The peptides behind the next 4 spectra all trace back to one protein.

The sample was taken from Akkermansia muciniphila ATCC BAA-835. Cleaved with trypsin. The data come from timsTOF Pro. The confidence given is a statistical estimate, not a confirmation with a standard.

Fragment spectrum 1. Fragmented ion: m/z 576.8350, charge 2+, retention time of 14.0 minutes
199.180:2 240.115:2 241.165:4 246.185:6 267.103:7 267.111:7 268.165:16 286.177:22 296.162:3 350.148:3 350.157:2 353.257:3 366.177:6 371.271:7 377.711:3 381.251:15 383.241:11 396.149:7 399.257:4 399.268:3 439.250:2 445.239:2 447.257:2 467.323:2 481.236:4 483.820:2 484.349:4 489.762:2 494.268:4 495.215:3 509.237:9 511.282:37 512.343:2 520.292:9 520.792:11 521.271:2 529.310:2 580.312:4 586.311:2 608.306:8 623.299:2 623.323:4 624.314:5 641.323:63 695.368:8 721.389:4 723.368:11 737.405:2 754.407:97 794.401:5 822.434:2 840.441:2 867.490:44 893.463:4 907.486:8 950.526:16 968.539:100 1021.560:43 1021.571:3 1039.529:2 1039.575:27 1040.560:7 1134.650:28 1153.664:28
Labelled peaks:
* 968.539 = y8
* 754.407 = y6
* 641.323 = y5
* 867.490 = y7
* 511.282 = y9-H2O^2+
* 1039.575 = y9
* 286.177 = b3
* 268.165 = b3-H2O
* 950.526 = y8-H2O
* 381.251 = b4-H2O
* 383.241 = y3
* 520.792 = y9^2+ M+1
* 520.292 = y9^2+
* 509.237 = internal LEEH
* 907.486 = b8
* 267.111 = internal EH
* 396.149 = internal EEH
* 366.177 = internal EHV
* 494.268 = y4-H2O
* 484.349 = a5
* 399.257 = b4
* 377.711 = y6^2+
* 495.215 = internal EEHV
* 1021.571 = y9-H2O
* 512.343 = b5
* 445.239 = b8-H2O^2+
Proposed peptides:
1) IATLLEEHVK - very strong, 99%

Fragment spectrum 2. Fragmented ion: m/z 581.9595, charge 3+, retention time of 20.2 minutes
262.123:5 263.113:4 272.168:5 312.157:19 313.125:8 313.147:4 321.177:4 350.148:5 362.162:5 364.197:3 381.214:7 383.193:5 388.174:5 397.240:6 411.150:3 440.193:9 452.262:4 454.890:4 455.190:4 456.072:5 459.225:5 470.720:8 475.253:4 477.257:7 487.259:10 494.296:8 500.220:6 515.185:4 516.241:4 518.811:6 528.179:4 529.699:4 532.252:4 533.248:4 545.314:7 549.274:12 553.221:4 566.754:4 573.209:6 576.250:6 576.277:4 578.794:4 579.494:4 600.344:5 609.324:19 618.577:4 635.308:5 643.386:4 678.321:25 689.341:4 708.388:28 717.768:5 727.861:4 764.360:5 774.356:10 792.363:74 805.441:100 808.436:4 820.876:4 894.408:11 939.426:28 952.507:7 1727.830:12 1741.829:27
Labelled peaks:
* 805.441 = y7
* 792.363 = b7
* 939.426 = b8
* 708.388 = y6
* 678.321 = b6
* 312.157 = internal PVD
* 609.324 = y5
* 549.274 = b5
* 774.356 = b7-H2O
* 494.296 = y4
* 952.507 = y8
* 381.214 = y3
* 459.225 = internal FPVD
* 388.174 = b7-NH3^2+
* 764.360 = a7
* 455.190 = internal PNEN
* 532.252 = b5-NH3
* 475.253 = internal VDLF
* 576.277 = precursor-NH3^3+
Proposed peptides:
1) IHSPNENFPVDLFSK - very strong, 99%

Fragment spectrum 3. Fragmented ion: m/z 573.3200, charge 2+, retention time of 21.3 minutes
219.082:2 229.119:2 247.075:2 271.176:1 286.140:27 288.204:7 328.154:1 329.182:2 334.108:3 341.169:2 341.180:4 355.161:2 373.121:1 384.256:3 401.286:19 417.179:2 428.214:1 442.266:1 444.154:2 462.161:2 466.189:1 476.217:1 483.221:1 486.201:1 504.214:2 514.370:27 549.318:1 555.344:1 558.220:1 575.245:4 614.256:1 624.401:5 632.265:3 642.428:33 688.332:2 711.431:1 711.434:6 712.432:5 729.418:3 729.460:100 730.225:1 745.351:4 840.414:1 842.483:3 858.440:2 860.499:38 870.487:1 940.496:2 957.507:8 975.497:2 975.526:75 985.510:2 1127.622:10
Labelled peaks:
* 729.460 = y6
* 975.526 = y8
* 860.499 = y7
* 642.428 = y5
* 514.370 = y4
* 286.140 = b3
* 401.286 = y3
* 957.507 = y8-H2O
* 288.204 = y2
* 712.432 = y6-NH3
* 745.351 = b7
* 632.265 = b6
* 384.256 = y3-NH3
* 334.108 = internal DMS
* 842.483 = y7-H2O
* 462.161 = internal DMSQ
* 417.179 = b4
* 329.182 = internal SQI
* 858.440 = b8
* 504.214 = b5
* 247.075 = internal DM
* 229.119 = internal ID
* 476.217 = a5
* 486.201 = b5-H2O
* 614.256 = b6-H2O
* 271.176 = y2-NH3
* 442.266 = internal SQIL
Proposed peptides:
1) GIDMSQILLR - very strong, 99%

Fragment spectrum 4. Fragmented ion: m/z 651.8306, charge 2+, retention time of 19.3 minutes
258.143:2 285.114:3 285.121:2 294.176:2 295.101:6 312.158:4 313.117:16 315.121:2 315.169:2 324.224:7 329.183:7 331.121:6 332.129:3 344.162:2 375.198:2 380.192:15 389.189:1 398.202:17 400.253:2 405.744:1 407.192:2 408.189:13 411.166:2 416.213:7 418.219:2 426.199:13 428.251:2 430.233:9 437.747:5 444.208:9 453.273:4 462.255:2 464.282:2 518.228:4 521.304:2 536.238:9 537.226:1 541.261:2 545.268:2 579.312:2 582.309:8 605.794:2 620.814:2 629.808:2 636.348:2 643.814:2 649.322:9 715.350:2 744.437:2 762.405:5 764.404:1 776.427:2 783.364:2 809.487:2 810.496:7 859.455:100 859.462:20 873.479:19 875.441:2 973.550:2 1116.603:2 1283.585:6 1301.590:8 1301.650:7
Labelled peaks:
* 859.462 = y7
* 313.117 = b4-H2O
* 426.199 = b5-H2O
* 430.233 = y7^2+
* 536.238 = y4
* 649.322 = y5
* 444.208 = b5
* 582.309 = internal PIIEE
* 416.213 = a5
* 331.121 = b4
* 762.405 = y6
* 453.273 = internal PIIE
* 518.228 = y4-H2O
* 407.192 = y3
* 541.261 = b6
* 258.143 = internal GSI
* 1116.603 = y10
* 389.189 = y3-H2O
Proposed peptides:
1) EGGSIPIIEEMK - very strong, 99%
Likely also present: LTNVPM[Oxidation]LEVLR (2+, m/z 650.86): b3 329.183, b4 428.251, y6 776.427, y7 873.479

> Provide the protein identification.
Peptidase M20 (Amuc_1759, B2UMM1).

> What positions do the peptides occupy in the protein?
IATLLEEHVK (346-355), EGGSIPIIEEMK (404-415), IHSPNENFPVDLFSK (434-448), GIDMSQILLR (449-458).

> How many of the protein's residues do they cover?
Sequence coverage is 10% (47 of 465 residues).